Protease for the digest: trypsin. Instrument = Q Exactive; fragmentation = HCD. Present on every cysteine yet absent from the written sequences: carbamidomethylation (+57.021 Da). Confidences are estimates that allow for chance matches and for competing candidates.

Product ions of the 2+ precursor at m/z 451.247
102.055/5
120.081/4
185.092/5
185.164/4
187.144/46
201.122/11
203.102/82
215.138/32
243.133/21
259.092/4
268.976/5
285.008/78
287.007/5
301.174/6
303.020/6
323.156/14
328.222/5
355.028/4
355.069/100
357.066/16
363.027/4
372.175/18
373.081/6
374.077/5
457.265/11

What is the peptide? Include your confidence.
TLIEELPS
Confidence in the match: 99%
Other contenders: none

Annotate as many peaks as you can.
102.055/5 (imm E)
120.081/4 (?)
185.092/5 (y2-H2O)
185.164/4 (?)
187.144/46 (a2)
201.122/11 (?)
203.102/82 (y2)
215.138/32 (b2)
243.133/21 (?)
259.092/4 (?)
268.976/5 (?)
285.008/78 (?)
287.007/5 (?)
301.174/6 (?)
303.020/6 (?)
323.156/14 (?)
328.222/5 (b3)
355.028/4 (?)
355.069/100 (?)
357.066/16 (?)
363.027/4 (?)
372.175/18 (internal IEE)
373.081/6 (?)
374.077/5 (?)
457.265/11 (b4)